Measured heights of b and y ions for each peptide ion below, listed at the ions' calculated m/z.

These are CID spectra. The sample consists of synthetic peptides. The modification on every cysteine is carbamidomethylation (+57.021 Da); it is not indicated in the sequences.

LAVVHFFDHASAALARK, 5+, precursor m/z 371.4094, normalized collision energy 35
147.113	2	y1
152.111	1	y2 2+
163.117	1	y4 3+
185.128	33	b2
186.796	1	y5 3+
187.629	1	y3 2+
210.475	1	y6 3+
239.485	2	y7 3+
244.171	5	y4 2+
260.666	9	b5 2+
263.164	4	y8 3+
279.690	2	y5 2+
284.197	3	b3
303.214	3	y2
308.851	23	y9 3+
315.208	5	y6 2+
334.200	7	b6 2+
347.193	6	y10 3+
356.187	15	b9 3+
358.724	23	y7 2+
374.251	7	y3
379.866	4	b10 3+
383.265	1	b4
394.243	31	y8 2+
396.216	10	y11 3+
432.556	5	b12 3+
445.239	51	y12 3+
456.235	7	b13 3+
462.772	6	y9 2+
465.248	3	b8 2+
487.335	6	y4
490.925	96	y13 3+
493.930	1	b14 3+
523.948	100	y14 3+
533.777	9	b9 2+
556.970	7	y15 3+
558.372	3	y5
569.296	1	b10 2+
569.642	1	b16 3+
593.820	5	y11 2+
629.409	2	y6
648.330	2	b12 2+
667.354	11	y12 2+
667.393	11	b6
683.849	2	b13 2+
716.441	2	y7
735.884	1	y13 2+
740.391	1	b14 2+
785.418	1	y14 2+
787.478	1	y8
924.537	1	y9
929.488	1	b8

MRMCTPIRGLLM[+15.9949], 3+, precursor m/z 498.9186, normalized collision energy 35
166.053	18	y1
210.098	1	b3 2+
279.137	15	y2
288.149	1	b2
290.114	1	b4 2+
303.176	1	y5 2+
340.637	5	b5 2+
389.164	1	b6 2+
392.221	4	y3
408.244	9	y7 2+
419.189	2	b3
445.706	4	b7 2+
449.243	8	y4
458.768	4	y8 2+
523.756	3	b8 2+
538.783	1	y9 2+
552.267	1	b9 2+
579.220	1	b4
604.303	1	y10 2+
605.344	5	y5
608.809	20	b10 2+
665.351	100	b11 2+
680.268	3	b5
682.354	1	y11 2+
718.428	16	y6
777.320	1	b6
815.481	5	y7
916.528	1	y8

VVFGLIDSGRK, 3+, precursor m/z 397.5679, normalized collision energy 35
147.113	1	y1
180.621	1	y3 2+
199.144	10	b2
224.137	1	y4 2+
281.651	1	y5 2+
303.214	1	y2
338.193	1	y6 2+
346.213	1	b3
360.235	1	y3
403.234	1	b4
423.246	5	y8 2+
447.267	1	y4
496.780	100	y9 2+
516.318	1	b5
522.795	1	b10 2+
546.314	6	y10 2+
562.294	1	y5
629.402	1	b6
675.378	1	y6
744.429	1	b7
788.462	1	y7
831.461	1	b8
845.484	1	y8

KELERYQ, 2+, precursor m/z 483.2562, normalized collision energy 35
147.076	23	y1
258.145	10	b2
298.145	1	y4 2+
310.140	6	y2
328.690	4	b5 2+
371.229	6	b3
410.222	19	b6 2+
419.209	22	y6 2+
466.241	82	y3
595.283	22	y4
656.373	3	b5
708.367	5	y5
819.436	20	b6
837.410	100	y6

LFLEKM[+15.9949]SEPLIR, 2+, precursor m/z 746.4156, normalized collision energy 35
261.160	4	b2
288.203	1	y2
374.244	3	b3
389.712	1	b6 2+
401.287	1	y3
431.229	1	y7 2+
433.228	1	b7 2+
495.276	5	y8 2+
497.749	1	b8 2+
498.340	25	y4
503.286	5	b4
546.276	1	b9 2+
559.797	4	y9 2+
616.339	15	y10 2+
627.382	4	y5
631.381	3	b5
659.360	1	b11 2+
689.874	5	y11 2+
714.414	100	y6
778.417	2	b6
861.450	18	y7
865.449	2	b7
989.545	10	y8
994.491	10	b8
1091.544	1	b9
1118.587	5	y9
1204.628	1	b10
1231.672	3	y10
1317.712	3	b11

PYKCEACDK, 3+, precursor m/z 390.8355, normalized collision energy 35
147.113	12	y1
195.113	3	b3 2+
247.107	4	y4 2+
261.123	13	b2
262.140	7	y2
275.128	6	b4 2+
311.629	3	y5 2+
339.649	10	b5 2+
375.168	37	b6 2+
391.644	1	y6 2+
422.170	12	y3
455.691	39	y7 2+
493.208	24	y4
512.697	50	b8 2+
537.223	100	y8 2+
549.249	2	b4
622.250	4	y5
678.292	3	b5
749.329	1	b6
782.281	12	y6
909.359	1	b7

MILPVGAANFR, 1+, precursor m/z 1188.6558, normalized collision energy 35
358.216	1	b3
436.230	8	y3
455.269	2	b4
507.267	16	y4
554.337	4	b5
578.305	18	y5
611.359	12	b6
635.326	29	y6
682.396	17	b7
734.394	8	y7
753.433	38	b8
831.447	100	y8
867.476	13	b9
944.531	40	y9
1014.544	23	b10
1057.615	12	y10

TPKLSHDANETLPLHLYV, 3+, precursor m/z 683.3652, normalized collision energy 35
199.108	1	b2
264.163	1	b5 2+
266.150	1	y4 2+
281.150	7	y2
327.203	1	b3
332.692	2	b6 2+
371.218	4	y6 2+
390.206	6	b7 2+
394.234	3	y3
425.725	10	b8 2+
427.760	1	y7 2+
440.287	2	b4
478.284	1	y8 2+
482.746	16	b9 2+
527.319	1	b5
531.293	6	y4
542.805	7	y9 2+
547.267	26	b10 2+
597.791	31	b11 2+
599.827	1	y10 2+
635.346	27	y11 2+
644.377	100	y5
654.333	74	b12 2+
664.378	7	b6
702.859	3	b13 2+
741.429	61	y6
759.402	18	b14 2+
761.388	1	y13 2+
779.405	3	b7
804.904	3	y14 2+
827.931	29	b15 2+
850.442	2	b8
854.513	18	y7
861.446	3	y15 2+
884.473	53	b16 2+
925.494	5	y16 2+
955.561	18	y8
964.485	1	b9
966.005	23	b17 2+
1084.604	4	y9
1093.527	1	b10
1194.575	1	b11
1198.647	6	y10
1269.684	2	y11
1307.659	2	b12
1384.711	1	y12
1517.796	1	b14

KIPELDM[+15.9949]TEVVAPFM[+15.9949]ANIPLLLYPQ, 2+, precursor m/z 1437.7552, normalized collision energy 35
407.193	2	y3
468.282	1	b4
520.277	1	y4
581.366	1	b5
633.361	1	y5
696.393	3	b6
746.445	1	y6
843.428	29	b7
843.497	29	y7
867.428	2	b15 2+
944.476	2	b8
956.582	3	y8
959.968	3	b17 2+
1016.510	9	b18 2+
1065.036	2	b19 2+
1070.625	4	y9
1073.518	7	b9
1121.578	3	b20 2+
1141.662	29	y10
1172.587	21	b10
1178.121	9	b21 2+
1234.663	30	b22 2+
1271.655	61	b11
1288.697	2	y11
1316.194	95	b23 2+
1342.692	100	b12
1364.721	3	b24 2+
1439.745	1	b13
1532.818	48	y13
1586.813	6	b14
1603.855	38	y14
1702.924	6	y15
1733.849	5	b15
1801.992	2	y16
1804.886	4	b16
1918.929	3	b17
1931.035	1	y17

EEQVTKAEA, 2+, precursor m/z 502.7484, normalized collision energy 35
209.618	1	y4 2+
219.098	4	y2
259.092	4	b2
260.142	1	y5 2+
290.135	6	y3
358.185	1	b6 2+
373.706	6	y7 2+
387.151	3	b3
393.703	1	b7 2+
418.230	21	y4
438.227	3	y8 2+
458.225	100	b8 2+
486.219	12	b4
519.277	39	y5
587.267	3	b5
618.346	11	y6
715.362	5	b6
746.404	5	y7
786.399	3	b7
875.447	1	y8
915.442	1	b8